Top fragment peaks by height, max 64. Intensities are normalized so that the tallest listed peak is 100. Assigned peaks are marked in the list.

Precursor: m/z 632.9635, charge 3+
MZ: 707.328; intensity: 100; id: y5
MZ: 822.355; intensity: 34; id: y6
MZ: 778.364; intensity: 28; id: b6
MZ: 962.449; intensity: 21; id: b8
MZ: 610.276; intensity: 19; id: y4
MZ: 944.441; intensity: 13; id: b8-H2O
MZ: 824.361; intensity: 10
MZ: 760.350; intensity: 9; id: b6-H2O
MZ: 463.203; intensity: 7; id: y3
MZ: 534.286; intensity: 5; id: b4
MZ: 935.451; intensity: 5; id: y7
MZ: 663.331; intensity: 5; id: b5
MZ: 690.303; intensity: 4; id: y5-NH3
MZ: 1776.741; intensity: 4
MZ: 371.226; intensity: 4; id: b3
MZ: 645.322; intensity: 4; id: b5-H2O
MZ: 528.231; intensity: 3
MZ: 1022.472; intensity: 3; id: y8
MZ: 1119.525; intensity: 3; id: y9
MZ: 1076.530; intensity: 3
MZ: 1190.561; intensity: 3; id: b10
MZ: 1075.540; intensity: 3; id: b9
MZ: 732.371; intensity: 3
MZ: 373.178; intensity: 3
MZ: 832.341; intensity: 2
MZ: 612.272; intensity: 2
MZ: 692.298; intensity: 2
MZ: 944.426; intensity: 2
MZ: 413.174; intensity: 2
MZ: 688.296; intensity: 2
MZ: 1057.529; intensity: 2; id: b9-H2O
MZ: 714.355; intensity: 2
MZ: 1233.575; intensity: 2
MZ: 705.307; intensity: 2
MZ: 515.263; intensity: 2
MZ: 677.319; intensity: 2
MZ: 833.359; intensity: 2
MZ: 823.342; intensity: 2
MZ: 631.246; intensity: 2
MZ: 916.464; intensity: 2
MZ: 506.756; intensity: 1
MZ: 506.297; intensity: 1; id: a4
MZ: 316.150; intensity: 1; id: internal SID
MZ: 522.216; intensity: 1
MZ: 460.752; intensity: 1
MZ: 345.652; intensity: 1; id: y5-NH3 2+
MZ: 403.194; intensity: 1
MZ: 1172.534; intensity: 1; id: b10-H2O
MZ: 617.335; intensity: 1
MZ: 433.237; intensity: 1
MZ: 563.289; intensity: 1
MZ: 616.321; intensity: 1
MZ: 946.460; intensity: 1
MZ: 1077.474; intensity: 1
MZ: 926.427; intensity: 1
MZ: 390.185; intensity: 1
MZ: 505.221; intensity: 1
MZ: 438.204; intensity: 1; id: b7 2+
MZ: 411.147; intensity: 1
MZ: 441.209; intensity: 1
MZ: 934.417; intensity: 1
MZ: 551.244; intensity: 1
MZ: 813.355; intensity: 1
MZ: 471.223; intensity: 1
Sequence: EKLYEDPSIDPFQC(cam)R
Posterior probability: 0.99
Modified residues: carbamidomethylation on C14; Calculated monoisotopic mass: 1895.8724 Da; Error: -1.9 ppm; Explained intensity: 79%; Bond coverage: 10 of 14; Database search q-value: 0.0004; Protein: Alpha-1-antitrypsin 1-6 (Serpina1f, Q9DCQ7)

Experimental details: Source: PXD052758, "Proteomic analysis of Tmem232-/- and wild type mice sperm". This sample is of Mus musculus origin. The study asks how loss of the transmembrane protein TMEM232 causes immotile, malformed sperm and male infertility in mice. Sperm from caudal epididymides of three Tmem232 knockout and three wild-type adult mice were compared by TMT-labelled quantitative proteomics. Sample conditions: material: sperm from caudal epididymis; time: 8 weeks old; multiplexed genotypes: Tmem232 knockout and wild type. Protein cleavage by trypsin. Source instrument: timsTOF Pro. Where isotope peaks gave a fragment's charge, it was converted to its singly charged m/z.